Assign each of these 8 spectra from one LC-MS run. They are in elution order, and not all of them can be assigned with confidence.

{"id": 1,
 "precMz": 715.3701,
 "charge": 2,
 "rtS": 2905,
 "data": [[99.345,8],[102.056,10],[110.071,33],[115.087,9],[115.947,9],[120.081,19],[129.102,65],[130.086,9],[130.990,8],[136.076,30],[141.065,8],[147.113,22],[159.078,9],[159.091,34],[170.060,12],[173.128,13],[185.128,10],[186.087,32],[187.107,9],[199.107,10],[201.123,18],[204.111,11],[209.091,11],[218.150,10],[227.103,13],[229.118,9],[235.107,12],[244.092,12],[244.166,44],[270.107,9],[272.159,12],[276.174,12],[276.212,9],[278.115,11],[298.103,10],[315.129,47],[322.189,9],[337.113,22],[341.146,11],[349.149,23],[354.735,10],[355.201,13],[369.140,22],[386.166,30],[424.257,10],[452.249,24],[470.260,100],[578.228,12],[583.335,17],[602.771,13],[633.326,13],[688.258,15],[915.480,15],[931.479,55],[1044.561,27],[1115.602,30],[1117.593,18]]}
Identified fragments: 147.11 (y1+), 244.17 (y2+), 470.26 (y4+), 583.34 (y5+), 931.48 (y8+), 1044.56 (y9+), 1115.60 (y10+), 186.09 (b2+), 315.13 (b3+), 386.17 (b4+), 129.10 (y1-H2O+), 130.09 (y1-NH3+), 355.20 (y3-H2O+), 452.25 (y4-H2O+), 298.10 (b3-NH3+), 369.14 (b4-NH3+), 185.13 (int AI), 199.11 (int PT(+27.99)-CO), 209.09 (int PT(+27.99)-H2O), 227.10 (int PT(+27.99)), 244.09 (int NE), 278.12 (int YN), 349.15 (int YNA), 102.06 (E immonium), 136.08 (Y immonium)
Potential peptides:
1. ANEAIYNAIPT(+27.99)PK	very likely
PTMs: formylation on T11; Protein's organism: Candida albicans

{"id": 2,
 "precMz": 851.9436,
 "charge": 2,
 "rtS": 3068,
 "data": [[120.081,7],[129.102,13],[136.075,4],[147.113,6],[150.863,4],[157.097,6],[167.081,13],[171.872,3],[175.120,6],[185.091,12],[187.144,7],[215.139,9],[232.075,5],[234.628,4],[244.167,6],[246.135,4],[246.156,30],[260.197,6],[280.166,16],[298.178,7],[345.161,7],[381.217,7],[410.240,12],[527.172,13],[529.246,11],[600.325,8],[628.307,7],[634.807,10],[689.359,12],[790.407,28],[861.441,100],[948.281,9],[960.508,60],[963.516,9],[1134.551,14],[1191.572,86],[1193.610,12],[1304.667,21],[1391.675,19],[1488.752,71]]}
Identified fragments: 175.12 (y1+), 246.16 (y2+), 1134.55 (y11+), 1191.57 (y12+), 1304.67 (y13+), 1391.68 (y14+), 1488.75 (y15+), 215.14 (b2+), 381.22 (b4-H2O+), 187.14 (a2+), 280.17 (int PSI-H2O), 298.18 (int PSI)
Potential peptides:
1. ITPSIGMVATGSVAD(+57.02)AR	long shot
2. ITPSIGM(+57.02)VATGSVADAR	long shot

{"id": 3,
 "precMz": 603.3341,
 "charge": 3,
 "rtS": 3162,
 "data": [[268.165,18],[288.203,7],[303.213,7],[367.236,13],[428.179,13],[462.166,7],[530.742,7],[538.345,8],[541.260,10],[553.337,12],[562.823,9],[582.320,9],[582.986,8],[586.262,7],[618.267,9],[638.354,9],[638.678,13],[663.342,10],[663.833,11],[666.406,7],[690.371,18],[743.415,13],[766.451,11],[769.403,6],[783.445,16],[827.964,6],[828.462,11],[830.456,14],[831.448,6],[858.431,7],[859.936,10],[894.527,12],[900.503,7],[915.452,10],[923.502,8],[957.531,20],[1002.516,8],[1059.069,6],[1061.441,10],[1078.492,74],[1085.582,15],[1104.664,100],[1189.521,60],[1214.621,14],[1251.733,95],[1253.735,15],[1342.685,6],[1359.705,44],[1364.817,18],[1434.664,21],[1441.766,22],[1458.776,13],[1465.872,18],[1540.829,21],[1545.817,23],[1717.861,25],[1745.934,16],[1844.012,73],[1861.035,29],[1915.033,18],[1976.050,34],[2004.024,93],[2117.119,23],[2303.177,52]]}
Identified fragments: 288.20 (y2+), 538.35 (y4+), 666.41 (y5+), 900.50 (y7+), 957.53 (y8+), 1085.58 (y9+), 1214.62 (y10+), 1342.69 (y11+), 1441.77 (y12+), 1540.83 (y13+), 268.17 (b2+), 367.24 (b3+), 663.34 (y11-NH3++)
Potential peptides:
1. (+57.02)-PLVVQEQGSFQHILR	long shot

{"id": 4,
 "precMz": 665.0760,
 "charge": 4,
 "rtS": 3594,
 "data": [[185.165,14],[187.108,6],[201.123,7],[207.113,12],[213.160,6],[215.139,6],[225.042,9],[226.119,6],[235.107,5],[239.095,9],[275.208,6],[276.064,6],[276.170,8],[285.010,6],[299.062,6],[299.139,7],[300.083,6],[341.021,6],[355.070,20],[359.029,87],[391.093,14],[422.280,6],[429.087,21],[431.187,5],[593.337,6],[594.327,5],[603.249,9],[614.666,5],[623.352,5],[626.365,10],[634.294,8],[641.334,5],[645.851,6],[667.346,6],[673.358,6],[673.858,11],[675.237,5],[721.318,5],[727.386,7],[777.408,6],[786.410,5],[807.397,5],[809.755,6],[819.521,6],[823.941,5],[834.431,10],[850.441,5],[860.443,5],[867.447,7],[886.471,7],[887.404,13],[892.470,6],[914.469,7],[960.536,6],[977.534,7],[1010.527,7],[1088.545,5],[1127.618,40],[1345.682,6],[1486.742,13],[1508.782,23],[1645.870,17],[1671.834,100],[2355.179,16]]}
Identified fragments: 275.21 (y2+), 422.28 (y3+), 819.52 (y7+), 593.34 (y10++), 1345.68 (y11+), 673.36 (y11++), 1508.78 (y12+), 1671.83 (y13+), 914.47 (y15++), 213.16 (b2+), 603.25 (b5+), 887.40 (b8+), 185.17 (a2+), 391.09 (int DC(+57.02)D)
Potential peptides:
1. IVDC(+57.02)DLNGVYYC(+57.02)AH(+57.02)TVGQIFKK	likely

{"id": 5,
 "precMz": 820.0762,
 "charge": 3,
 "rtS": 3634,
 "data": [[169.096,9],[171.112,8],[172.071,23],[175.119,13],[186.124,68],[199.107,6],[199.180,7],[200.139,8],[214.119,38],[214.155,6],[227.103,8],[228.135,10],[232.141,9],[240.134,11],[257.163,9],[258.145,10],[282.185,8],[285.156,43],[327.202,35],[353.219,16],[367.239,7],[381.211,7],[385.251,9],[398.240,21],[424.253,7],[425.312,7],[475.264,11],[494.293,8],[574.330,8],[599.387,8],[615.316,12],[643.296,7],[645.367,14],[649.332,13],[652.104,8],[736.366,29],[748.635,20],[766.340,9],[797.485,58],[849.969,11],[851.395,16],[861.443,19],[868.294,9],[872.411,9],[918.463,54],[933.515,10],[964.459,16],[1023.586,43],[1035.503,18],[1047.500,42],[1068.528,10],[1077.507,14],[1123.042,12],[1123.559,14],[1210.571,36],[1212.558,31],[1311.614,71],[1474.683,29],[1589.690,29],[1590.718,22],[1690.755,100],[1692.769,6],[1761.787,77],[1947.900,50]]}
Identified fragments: 175.12 (y1+), 475.26 (y3+), 574.33 (y4+), 645.37 (y5+), 861.44 (y7+), 918.46 (y8+), 1047.50 (y9+), 1210.57 (y10+), 1311.61 (y11+), 1474.68 (y12+), 1690.76 (y14+), 1761.79 (y15+), 1947.90 (y17+), 1123.04 (y20++), 214.12 (b2+), 327.20 (b3+), 398.24 (b4+), 381.21 (b4-NH3+), 494.29 (b5-NH3+), 186.12 (a2+), 171.11 (int VA), 240.13 (int SVA-H2O), 258.15 (int SVA)
Potential peptides:
1. NVLALSVATDYTYEGSEAVKD(+57.02)R	toss-up
2. NVLALSVATDYTYEGSEAVK(+57.02)DR	long shot

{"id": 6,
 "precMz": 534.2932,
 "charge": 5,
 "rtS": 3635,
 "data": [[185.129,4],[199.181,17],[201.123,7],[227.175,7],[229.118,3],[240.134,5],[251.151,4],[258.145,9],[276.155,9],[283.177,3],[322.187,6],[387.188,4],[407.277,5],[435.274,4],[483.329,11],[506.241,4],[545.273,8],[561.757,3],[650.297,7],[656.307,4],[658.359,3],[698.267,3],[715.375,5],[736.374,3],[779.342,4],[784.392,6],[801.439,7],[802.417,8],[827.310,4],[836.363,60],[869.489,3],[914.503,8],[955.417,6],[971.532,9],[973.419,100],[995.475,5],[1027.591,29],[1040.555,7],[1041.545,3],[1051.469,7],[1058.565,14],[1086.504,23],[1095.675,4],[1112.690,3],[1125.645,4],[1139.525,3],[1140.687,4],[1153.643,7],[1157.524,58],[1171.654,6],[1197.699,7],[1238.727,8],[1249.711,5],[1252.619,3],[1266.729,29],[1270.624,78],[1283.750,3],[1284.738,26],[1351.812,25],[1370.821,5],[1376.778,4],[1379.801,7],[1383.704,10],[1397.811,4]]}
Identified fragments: 276.16 (y2+), 506.24 (y4+), 650.30 (y6+), 779.34 (y7+), 836.36 (y8+), 973.42 (y9+), 1086.50 (y10+), 1270.62 (y12+), 1383.70 (y13+), 227.18 (b2+), 483.33 (b4+), 1027.59 (b8+), 1140.69 (b9+), 1197.70 (b10+), 1284.74 (b11+), 1397.81 (b12+), 258.15 (y2-H2O+), 387.19 (y3-H2O+), 955.42 (y9-H2O+), 1139.53 (y11-H2O+), 1252.62 (y12-H2O+), 1266.73 (b11-H2O+), 1379.80 (b12-H2O+), 199.18 (a2+), 185.13 (int LA), 201.12 (int SL), 251.15 (int LH), 322.19 (int ALH), 545.27 (int PKFD(+57.02)), 658.36 (int PKFD(+57.02)L), 715.38 (int PKFD(+57.02)LG)
Potential peptides:
1. LLKQPKFD(+57.02)LGSLLALHGEGSTEEK	toss-up
2. LLKQPK(+57.02)FDLGSLLALHGEGSTEEK	long shot

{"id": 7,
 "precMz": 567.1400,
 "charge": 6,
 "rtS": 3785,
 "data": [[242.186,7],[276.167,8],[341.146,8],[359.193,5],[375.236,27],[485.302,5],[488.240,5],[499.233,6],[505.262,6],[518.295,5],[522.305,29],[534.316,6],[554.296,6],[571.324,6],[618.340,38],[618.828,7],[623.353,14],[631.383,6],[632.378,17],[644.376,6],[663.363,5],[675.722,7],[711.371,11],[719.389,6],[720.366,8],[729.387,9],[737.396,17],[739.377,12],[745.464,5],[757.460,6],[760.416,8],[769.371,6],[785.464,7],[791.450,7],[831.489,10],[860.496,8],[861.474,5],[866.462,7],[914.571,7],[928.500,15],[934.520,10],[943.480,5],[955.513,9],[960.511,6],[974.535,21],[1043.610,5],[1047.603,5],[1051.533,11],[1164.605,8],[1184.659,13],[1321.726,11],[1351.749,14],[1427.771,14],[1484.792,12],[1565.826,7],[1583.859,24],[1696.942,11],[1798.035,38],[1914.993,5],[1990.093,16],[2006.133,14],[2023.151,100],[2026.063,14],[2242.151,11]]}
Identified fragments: 534.32 (y4+), 663.36 (y5+), 934.52 (y8+), 1047.60 (y9+), 1184.66 (y10+), 1321.73 (y11+), 1484.79 (y12+), 1583.86 (y13+), 1696.94 (y14+), 2026.06 (y17+), 2242.15 (y19+), 571.32 (b5+), 729.39 (b7+), 242.19 (y2-H2O+), 1565.83 (y13-H2O+), 554.30 (b5-NH3+), 359.19 (int ASIS)
Potential peptides:
1. KTVQNASISLITDSNQIVYHHLSAIEHHLK picked at isotope +1	very likely
PTMs: none; Protein's organism: Candida albicans

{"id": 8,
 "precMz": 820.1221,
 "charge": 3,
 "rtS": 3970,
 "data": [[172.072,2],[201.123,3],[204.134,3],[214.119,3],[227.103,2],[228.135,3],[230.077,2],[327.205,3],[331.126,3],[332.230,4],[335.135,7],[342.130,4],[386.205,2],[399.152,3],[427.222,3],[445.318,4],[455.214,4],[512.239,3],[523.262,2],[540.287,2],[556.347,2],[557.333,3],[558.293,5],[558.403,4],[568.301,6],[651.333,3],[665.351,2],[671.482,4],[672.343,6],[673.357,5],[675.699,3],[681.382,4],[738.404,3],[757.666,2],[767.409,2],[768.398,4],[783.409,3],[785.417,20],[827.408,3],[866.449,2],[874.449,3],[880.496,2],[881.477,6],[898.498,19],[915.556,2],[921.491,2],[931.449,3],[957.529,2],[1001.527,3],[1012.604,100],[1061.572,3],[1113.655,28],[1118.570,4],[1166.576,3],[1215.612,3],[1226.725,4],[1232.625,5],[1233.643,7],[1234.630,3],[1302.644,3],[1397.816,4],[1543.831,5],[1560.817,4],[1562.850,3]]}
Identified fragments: 204.13 (y1+), 332.23 (y2+), 445.32 (y3+), 558.40 (y4+), 671.48 (y5+), 915.56 (y7+), 1012.60 (y8+), 1113.66 (y9+), 557.33 (y9++), 1226.73 (y10+), 1397.82 (y12+), 230.08 (b2+), 331.13 (b3+), 558.29 (b5+), 672.34 (b6+), 785.42 (b7+), 898.50 (b8+), 1061.57 (b9+), 1118.57 (b10+), 1232.63 (b11+), 673.36 (b12++), 1543.83 (b14+), 540.29 (b5-H2O+), 767.41 (b7-H2O+), 768.40 (b7-NH3+), 880.50 (b8-H2O+), 881.48 (b8-NH3+), 1215.61 (b11-NH3+), 172.07 (int GN), 214.12 (int VN), 227.10 (int PE), 228.14 (int NL), 327.21 (int VNL), 335.14 (int YGN), 342.13 (int PED), 386.21 (int GNLT), 455.21 (int PEDI), 568.30 (int PEDIL), 681.38 (int PEDILL)
Potential peptides:
1. DNTKVNLIYGNLTPEDILLKK(+57.02)	toss-up
2. DNTKVNLIYGNLTPEDILLK(+57.02)K	long shot

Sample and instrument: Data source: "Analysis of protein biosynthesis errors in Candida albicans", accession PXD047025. Sample source (organism): Candida albicans. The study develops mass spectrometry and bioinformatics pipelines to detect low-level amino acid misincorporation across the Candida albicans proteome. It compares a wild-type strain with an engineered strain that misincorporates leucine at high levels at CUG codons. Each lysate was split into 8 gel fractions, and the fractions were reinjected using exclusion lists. Sample details: strain: T0; genotype: wild type; material: cells; medium: YPD; time: exponential phase (OD 1.0-1.5). The peptides come from proteins digested with trypsin. Mass spectrometer: Q Exactive.